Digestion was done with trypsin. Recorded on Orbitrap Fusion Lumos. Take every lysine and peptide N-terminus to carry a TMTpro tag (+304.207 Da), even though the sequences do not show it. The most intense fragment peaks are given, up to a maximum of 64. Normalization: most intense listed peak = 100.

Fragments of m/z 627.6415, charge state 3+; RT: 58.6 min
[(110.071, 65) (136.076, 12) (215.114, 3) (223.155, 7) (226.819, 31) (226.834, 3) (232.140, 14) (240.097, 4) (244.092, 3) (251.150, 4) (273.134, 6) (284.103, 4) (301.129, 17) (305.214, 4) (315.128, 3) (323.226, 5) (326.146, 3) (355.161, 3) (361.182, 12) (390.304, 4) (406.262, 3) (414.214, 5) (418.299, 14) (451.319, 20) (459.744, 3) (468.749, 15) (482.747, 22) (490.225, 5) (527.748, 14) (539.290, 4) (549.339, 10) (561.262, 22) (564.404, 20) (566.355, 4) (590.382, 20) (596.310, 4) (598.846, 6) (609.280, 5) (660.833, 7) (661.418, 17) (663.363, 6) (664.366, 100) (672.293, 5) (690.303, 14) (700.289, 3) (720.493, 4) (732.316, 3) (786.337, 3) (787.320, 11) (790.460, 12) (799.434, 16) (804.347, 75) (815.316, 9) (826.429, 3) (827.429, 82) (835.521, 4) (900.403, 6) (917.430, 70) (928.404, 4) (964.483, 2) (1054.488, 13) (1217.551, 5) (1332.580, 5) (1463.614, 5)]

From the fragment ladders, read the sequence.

The precursor at m/z 627.6415, charge 3+, has a neutral mass of 1879.903 Da.

y ions in order from the C-terminus, measured from water plus a proton (19.018):
y2 232.140: +213.122 = maybe G + R, or N + V; order not shown
y3 361.182: +129.042 = E
y4 490.225: +129.043 = E
y5 561.262: +71.037 = A
y6 690.303: +129.041 = E
y7 804.347: +114.044 = N
y8 917.430: +113.083 = L/I
y9 1054.488: +137.058 = H
y10 1217.551: +163.063 = Y
y11 1332.580: +115.029 = D
y12 1463.614: +131.034 = M
From the final y ion to the full peptide (MH+): 417.30 = L/I with the terminal +304.21

The b series goes from the N-terminus, and its starting value is a proton (1.007):
b1 418.299: +417.292 = L/I with the terminal +304.21
b2 549.339: +131.040 = M
b3 664.366: +115.027 = D
b4 827.429: +163.063 = Y
b5 964.483: +137.054 = H

What the steps support is LMDYHLNEAEE[213.122 Da]; they leave the rest open. L stands for leucine or isoleucine, which have the same mass.

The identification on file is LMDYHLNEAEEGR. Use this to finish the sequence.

The gap of 213.122 is GR, calculated 213.123.
Whole peptide: calculated 1879.906 Da, measured 1879.903.

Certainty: very strong
Matched peaks:
110.071  immonium H
136.076  immonium Y
215.114  y_2-NH3
223.155  int(HL-CO)
232.140  y_2
244.092  int(NE)
251.150  int(HL)
273.134  int(YH-CO)
301.129  int(YH)
305.214  intact tag
315.128  int(NEA)
361.182  y_3
390.304  a_1
414.214  int(YHL)
418.299  b_1
482.747  b_5++
490.225  y_4
527.748  y_9++
539.290  b_6++
549.339  b_2
561.262  y_5
596.310  b_7++
609.280  y_10++
660.833  b_8++
664.366  b_3
672.293  y_6-H2O
690.303  y_6
732.316  y_12++
786.337  y_7-H2O
787.320  y_7-NH3
799.434  a_4
804.347  y_7
827.429  b_4
900.403  y_8-NH3
917.430  y_8
964.483  b_5
1054.488  y_9
1217.551  y_10
1332.580  y_11
1463.614  y_12